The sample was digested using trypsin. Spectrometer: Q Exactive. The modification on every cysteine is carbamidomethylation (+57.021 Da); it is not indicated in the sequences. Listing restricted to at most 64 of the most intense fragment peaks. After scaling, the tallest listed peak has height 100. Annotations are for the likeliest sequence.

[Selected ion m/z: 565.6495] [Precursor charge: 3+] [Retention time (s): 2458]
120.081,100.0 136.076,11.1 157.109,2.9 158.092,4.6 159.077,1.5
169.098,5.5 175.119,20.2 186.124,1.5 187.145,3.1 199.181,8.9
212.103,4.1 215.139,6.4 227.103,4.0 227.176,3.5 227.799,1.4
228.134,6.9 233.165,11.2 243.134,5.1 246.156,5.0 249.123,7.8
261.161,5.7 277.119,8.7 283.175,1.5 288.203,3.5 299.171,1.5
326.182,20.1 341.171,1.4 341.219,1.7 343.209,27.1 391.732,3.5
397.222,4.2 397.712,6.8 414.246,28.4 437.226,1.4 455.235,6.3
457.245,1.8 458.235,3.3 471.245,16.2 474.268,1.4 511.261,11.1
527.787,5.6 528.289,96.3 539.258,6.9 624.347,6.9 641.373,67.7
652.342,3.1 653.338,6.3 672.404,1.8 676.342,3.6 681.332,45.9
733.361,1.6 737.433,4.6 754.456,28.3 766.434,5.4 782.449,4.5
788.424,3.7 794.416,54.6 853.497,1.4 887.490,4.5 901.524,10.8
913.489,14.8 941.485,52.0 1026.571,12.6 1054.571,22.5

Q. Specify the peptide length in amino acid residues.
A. Length: 15 residues.

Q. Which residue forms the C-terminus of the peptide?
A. Arginine, i.e. R.

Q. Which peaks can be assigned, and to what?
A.
* 175.119 = y1 +R
* 246.156 = y2 +A
* 343.209 = y3 +P
* 414.246 = y4 +A
* 528.289 = y5 +N
* 641.373 = y6 +L
* 754.456 = y7 +L
* 901.524 = y8 +F
* 455.235 = b4
* 681.332 = b6 +PE
* 341.171 = b6++
* 794.416 = b7 +L
* 397.712 = b7++
* 941.485 = b8 +F
* 471.245 = b8++
* 1054.571 = b9 +L
* 527.787 = b9++
* 157.109 = y1-H2O
* 158.092 = y1-NH3
* 326.182 = y3-NH3
* 397.222 = y4-NH3
* 511.261 = y5-NH3
* 624.347 = y6-NH3
* 737.433 = y7-NH3
* 437.226 = b4-H2O
* 653.338 = a6
* 913.489 = a8
* 1026.571 = a9
* 169.098 = AP internal
* 199.181 = LL-CO internal
* 212.103 = PN internal
* 215.139 = EL-CO internal
* 227.103 = PE internal
* 227.176 = LL internal
* 228.134 = LN internal
* 233.165 = LF-CO internal
* 243.134 = EL internal
* 261.161 = LF internal
* 299.171 = LNA internal
* 341.219 = LLN internal
* 120.081 = immonium F

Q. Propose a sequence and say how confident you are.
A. RPNSPELFLLNAPAR (99%)

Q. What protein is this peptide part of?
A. Uncharacterized protein (MXAN_4641, Q1D3G6), residues 452 to 466.

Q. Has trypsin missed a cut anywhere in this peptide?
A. No missed sites.